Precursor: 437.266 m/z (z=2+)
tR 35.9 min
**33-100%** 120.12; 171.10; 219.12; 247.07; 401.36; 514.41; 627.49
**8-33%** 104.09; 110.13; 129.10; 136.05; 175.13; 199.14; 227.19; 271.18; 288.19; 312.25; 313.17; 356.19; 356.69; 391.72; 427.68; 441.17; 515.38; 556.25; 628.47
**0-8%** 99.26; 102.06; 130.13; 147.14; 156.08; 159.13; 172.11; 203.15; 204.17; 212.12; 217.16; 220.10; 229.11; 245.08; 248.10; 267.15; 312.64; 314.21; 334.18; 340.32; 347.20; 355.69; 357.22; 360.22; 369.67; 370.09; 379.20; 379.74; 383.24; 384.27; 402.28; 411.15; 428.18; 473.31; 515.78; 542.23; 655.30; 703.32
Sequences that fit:
1. DMILILR (very strong, 99%)
Elemental formula: C39H72N10O10S
Theoretical neutral mass: 872.5154 Da
Intensity explained: 51%
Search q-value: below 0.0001
Precursor neutral mass: 872.517 Da
Order not shown by the fragments: D1-M2
Ions assigned: 175.13 [y1], 288.19 [y2], 401.36 [y3], 514.41 [y4], 627.49 [y5], 247.07 [b2], 360.22 [b3], 473.31 [b4], 271.18 [y2-NH3], 229.11 [b2-H2O], 219.12 [a2], 104.09 [immonium M], 402.28 [y3 isotope], 515.38 [y4 isotope], 628.47 [y5 isotope]

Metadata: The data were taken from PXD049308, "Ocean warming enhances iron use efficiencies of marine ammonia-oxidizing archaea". Source organism: Nitrosopumilus maritimus SCM1. The sample: strain: SCM1; material: whole cells; medium: trace metal clean medium with 1 mM ammonia. Cleavage enzyme: trypsin. Spectra from Orbitrap Fusion. Expect fragment mass errors of up to 0.5 m/z.